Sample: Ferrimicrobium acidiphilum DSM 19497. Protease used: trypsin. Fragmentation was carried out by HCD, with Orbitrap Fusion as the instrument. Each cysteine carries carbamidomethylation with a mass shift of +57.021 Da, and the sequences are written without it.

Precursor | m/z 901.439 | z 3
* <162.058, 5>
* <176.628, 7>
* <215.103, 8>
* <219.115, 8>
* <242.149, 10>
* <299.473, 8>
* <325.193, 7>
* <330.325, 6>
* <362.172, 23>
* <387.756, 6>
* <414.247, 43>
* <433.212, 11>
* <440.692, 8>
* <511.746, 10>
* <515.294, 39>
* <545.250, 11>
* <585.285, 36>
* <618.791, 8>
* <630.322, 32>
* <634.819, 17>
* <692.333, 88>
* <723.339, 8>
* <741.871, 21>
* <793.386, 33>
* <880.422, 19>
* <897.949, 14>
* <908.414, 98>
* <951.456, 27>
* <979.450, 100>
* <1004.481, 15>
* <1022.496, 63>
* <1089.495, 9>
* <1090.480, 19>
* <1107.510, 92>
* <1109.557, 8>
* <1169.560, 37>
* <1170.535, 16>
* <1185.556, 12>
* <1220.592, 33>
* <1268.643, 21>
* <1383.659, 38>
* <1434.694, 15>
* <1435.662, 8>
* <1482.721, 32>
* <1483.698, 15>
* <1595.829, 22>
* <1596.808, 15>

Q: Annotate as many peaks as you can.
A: 979.450 y9, 908.414 y8, 1107.510 y10, 692.333 b13^2, 1022.496 b10, 414.247 y4, 515.294 y5, 1383.659 b13, 1169.560 b11, 585.285 b11^2, 793.386 y7, 1220.592 y11, 630.322 y6, 1482.721 b14, 951.456 b9, 362.172 internal-FVD, 1595.829 b15, 741.871 b14^2, 1268.643 b12, 1090.480 y10-17, 880.422 b8, 634.819 b12^2, 1434.694 y13, 1004.481 b10-18, 897.949 b17^2, 545.250 y10-18^2, 433.212 internal-AFVD, 511.746 b10^2, 242.149 internal-LQ, 1089.495 y10-18, 215.103 internal-VD, 219.115 internal-AF

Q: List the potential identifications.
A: EAVTNHDLAAFVDVLQADYDTPAAR, very strong